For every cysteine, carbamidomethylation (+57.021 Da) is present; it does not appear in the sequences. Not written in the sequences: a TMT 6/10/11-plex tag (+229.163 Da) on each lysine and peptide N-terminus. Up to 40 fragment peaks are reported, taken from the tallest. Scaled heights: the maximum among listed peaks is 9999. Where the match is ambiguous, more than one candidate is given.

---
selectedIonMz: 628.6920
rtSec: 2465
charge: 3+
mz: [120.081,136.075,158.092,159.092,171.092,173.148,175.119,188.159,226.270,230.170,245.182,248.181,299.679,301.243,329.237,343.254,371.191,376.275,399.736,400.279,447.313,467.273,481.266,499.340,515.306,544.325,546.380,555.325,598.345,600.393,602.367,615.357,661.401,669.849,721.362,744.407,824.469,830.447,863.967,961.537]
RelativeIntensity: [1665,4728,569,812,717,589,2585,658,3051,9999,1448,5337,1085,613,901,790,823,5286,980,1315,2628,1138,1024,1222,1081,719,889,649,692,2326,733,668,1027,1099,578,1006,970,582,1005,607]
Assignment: RPDVTYVYDVAK 99%
PTMs: only the fixed ones; Elemental formula: C81[13C]8H140N18[15N]2O24; Error: -0.9 ppm; Intensity explained: 48%; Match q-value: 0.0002; Taxon: Homo sapiens; Order not fixed by the main ion series: R1-D3, V4-T5
Peak assignments: 136.075 = imm(Y), 230.170 = cleaved tag, 299.679 = b3++, 376.275 = y1, 399.736 = b5++, 447.313 = y2, 481.266 = b6++, 546.380 = y3, 598.345 = b3, 661.401 = y4, 669.849 = b9++, 824.469 = y5, 961.537 = b6

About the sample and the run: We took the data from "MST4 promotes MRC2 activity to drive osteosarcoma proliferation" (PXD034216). Taxonomy: Homo sapiens. The digesting enzyme was trypsin. Spectra from Orbitrap Fusion, fragmentation method HCD.